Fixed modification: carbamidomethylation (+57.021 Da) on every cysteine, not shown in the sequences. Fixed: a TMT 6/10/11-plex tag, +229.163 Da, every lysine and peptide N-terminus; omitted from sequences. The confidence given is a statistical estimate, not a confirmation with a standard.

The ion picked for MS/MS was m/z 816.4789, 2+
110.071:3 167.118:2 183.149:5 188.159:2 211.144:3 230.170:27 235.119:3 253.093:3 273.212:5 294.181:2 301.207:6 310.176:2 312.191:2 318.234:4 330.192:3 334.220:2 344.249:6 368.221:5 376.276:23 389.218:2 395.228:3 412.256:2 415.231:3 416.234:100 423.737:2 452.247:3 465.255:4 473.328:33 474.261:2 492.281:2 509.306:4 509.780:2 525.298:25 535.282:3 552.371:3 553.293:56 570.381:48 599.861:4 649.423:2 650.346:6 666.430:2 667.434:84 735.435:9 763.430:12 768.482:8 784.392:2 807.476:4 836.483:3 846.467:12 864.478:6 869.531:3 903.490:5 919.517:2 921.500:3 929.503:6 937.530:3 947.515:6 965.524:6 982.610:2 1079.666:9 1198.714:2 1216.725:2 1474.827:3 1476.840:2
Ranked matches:
1) ADHPLTTPPPK - 0.99
Mods: only the fixed ones
Elemental formula: C69[13C]8H124N16[15N]2O20
Theoretical neutral mass: 1630.9448 Da
Share of listed intensity explained: 88%
Backbone bonds with an ion: 10 of 10
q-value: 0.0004
Identified fragments:
mz,ion
110.071,imm H
183.149,internal PL-CO
211.144,internal PL
230.170,tag ion
235.119,internal HP
253.093,internal DH
273.212,a1
294.181,internal PLT-H2O
301.207,b1
312.191,internal PLT
376.276,y1
416.234,b2
423.737,b6-H2O²⁺
473.328,y2
474.261,b7-H2O²⁺
525.298,a3
535.282,b3-H2O
552.371,y3-H2O
553.293,b3
570.381,y3
599.861,y9-H2O²⁺
649.423,y4-H2O
650.346,b4
667.434,y4
735.435,a5
763.430,b5
768.482,y5
807.476,precursor-H2O²⁺
836.483,a6
846.467,b6-H2O
864.478,b6
869.531,y6
937.530,a7
947.515,b7-H2O
965.524,b7
982.610,y7
1079.666,y8
1198.714,y9-H2O
1216.725,y9

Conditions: Digestion enzyme: trypsin. Which instrument? Orbitrap Fusion Lumos.